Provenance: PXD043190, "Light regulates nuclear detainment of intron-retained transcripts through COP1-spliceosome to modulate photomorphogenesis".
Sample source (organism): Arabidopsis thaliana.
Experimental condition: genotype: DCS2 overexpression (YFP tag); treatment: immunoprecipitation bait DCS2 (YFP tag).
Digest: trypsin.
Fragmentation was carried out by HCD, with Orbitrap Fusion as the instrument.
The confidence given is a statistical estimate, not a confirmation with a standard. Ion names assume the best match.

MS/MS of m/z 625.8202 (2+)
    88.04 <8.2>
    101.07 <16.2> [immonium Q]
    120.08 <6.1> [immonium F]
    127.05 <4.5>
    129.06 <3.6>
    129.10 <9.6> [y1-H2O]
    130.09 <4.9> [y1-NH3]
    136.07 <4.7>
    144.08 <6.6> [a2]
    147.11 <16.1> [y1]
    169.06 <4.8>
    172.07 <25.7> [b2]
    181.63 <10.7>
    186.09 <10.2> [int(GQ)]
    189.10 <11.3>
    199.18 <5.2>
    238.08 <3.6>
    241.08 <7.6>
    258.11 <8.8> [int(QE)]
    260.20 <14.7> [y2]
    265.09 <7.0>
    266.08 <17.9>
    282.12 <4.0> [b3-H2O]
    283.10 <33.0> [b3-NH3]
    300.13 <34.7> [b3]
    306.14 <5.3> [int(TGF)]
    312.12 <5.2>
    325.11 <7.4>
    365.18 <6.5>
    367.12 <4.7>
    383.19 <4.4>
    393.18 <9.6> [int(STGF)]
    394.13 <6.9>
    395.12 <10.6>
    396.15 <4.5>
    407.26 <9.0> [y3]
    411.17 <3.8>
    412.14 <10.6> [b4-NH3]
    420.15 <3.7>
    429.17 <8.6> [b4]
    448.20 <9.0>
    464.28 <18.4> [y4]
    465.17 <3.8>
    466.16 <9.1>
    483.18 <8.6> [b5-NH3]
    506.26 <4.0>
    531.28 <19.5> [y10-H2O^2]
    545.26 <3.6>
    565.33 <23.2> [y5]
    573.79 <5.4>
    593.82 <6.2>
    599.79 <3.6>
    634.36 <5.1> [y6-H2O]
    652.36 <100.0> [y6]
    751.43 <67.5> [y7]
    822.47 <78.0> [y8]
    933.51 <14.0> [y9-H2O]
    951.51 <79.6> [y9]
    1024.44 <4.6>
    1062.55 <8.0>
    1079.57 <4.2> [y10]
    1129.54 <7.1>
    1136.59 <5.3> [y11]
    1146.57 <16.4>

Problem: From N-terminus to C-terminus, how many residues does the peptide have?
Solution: It contains 12 residues.

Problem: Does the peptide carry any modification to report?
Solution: No modifications to list.

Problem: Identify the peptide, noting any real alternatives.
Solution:
1) NGQEAVSTGFIK, probability 99%

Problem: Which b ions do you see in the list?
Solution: b2, b3 and b4.

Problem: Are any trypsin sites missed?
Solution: No missed cleavages.